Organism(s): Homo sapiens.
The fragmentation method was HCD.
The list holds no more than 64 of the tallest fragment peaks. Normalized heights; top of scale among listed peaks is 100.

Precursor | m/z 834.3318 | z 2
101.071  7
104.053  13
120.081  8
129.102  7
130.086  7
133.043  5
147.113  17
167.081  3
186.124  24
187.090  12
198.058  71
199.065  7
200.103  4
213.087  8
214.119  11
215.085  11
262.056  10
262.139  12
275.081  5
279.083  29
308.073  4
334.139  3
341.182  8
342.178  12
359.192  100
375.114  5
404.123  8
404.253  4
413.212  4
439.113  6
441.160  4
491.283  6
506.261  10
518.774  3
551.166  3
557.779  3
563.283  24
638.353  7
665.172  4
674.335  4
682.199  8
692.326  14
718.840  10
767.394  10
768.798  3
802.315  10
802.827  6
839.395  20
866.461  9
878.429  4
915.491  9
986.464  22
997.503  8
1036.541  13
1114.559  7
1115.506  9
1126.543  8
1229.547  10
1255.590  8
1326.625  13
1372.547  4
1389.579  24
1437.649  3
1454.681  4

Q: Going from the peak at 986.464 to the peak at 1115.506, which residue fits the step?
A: Observed difference: 129.042. Matching residue: glutamate (E). Residue mass: 129.043.

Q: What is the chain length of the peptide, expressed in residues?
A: The peptide is 13 residues long.

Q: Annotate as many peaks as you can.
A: 147.113: y1, 262.139: y2, 359.192: y3, 506.261: y4, 563.283: y5, 692.326: y6, 839.395: y7, 986.464: y8, 1115.506: y9, 1229.547: y10, 1389.579: y11, 279.083: b2, 439.113: b3, 682.199: b5, 129.102: y1-18, 130.086: y1-17, 341.182: y3-18, 1372.547: y11-17, 215.085: b2-64, 375.114: b3-64, 665.172: b5-17, 213.087: int(PD), 275.081: int(C(+57.02)N), 308.073: int(M(+15.99)C(+57.02)), 334.139: int(FEG), 404.123: int(C(+57.02)NE), 104.053: Imm-M, 120.081: Imm-F, 133.043: Imm-C(cam)

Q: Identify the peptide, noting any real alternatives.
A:
1) MM(+15.99)C(+57.02)NEFFEGFPDK | 85%
2) M(+15.99)MC(+57.02)NEFFEGFPDK | 10%

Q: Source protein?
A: Protein S100-A4 (S100A4, P26447), residues 84 to 96.

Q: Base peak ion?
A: m/z 359.192 is y3: the last 3 residues (PDK), charge 1+.